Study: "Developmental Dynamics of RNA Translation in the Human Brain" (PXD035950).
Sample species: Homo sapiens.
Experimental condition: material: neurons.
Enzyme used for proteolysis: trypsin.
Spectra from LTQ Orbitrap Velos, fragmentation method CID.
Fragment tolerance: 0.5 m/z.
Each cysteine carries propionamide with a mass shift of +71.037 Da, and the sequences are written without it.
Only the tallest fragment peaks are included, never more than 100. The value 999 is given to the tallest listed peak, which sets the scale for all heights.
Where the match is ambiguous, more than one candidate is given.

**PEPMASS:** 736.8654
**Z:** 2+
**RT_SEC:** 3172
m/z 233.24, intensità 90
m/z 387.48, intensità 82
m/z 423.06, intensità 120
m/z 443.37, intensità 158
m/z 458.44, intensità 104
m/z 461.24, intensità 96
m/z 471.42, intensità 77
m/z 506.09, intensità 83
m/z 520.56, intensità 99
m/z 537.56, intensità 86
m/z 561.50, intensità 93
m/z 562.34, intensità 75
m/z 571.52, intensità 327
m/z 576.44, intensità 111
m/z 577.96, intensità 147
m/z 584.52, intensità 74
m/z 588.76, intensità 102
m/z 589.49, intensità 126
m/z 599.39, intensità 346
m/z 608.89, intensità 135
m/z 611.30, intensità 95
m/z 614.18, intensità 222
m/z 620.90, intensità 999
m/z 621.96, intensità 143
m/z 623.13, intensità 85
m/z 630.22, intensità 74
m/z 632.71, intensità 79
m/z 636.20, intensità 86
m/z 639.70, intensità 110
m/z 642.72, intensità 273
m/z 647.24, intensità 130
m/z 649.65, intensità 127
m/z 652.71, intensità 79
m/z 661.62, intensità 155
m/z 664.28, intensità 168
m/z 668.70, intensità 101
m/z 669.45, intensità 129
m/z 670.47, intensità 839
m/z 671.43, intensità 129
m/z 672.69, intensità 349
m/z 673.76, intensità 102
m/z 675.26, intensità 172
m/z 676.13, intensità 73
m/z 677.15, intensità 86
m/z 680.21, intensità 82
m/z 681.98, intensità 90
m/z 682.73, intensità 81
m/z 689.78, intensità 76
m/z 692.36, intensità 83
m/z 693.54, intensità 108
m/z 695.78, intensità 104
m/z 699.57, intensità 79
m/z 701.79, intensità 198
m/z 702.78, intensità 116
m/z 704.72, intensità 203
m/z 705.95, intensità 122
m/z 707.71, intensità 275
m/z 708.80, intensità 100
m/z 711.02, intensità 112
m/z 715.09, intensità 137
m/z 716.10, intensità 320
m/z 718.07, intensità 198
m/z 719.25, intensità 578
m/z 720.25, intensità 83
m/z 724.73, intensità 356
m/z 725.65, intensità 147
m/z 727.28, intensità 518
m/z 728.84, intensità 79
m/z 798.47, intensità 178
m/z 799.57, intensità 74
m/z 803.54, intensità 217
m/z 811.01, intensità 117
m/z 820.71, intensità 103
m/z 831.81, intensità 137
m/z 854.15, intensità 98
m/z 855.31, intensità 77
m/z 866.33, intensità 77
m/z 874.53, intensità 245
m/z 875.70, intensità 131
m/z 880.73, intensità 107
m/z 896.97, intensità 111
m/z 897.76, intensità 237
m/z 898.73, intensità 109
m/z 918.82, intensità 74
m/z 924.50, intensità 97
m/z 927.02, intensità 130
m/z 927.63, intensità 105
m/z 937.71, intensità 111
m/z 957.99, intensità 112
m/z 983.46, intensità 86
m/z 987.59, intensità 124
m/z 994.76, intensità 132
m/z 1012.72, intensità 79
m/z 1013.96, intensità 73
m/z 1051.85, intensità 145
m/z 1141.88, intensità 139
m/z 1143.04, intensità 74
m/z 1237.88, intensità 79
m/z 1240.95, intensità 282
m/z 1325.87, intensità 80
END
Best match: LQQTQAQVDEVVD
Probability correct: 99%
Theoretical neutral mass: 1471.7155 Da
Error: +0.5 ppm
Share of listed intensity explained: 20%
Backbone bonds with an ion: 7 of 12
Protein match: Vesicle-associated membrane protein 2 (VAMP2, P63027)
Protein positions: 32-44
Taxon: Homo sapiens
Neutral mass: 1471.716 Da
Fragment ions: 233.24 [y_2], 461.24 [y_4], 576.44 [y_5], 803.54 [y_7], 874.53 [y_8], 471.42 [b_4], 599.39 [b_5], 670.47 [b_6], 798.47 [b_7], 1012.72 [b_9], 571.52 [a_5], 443.37 [a_4 or y_4-H2O], 671.43 [b_6 isotope], 799.57 [b_7 isotope], 875.70 [y_8 isotope]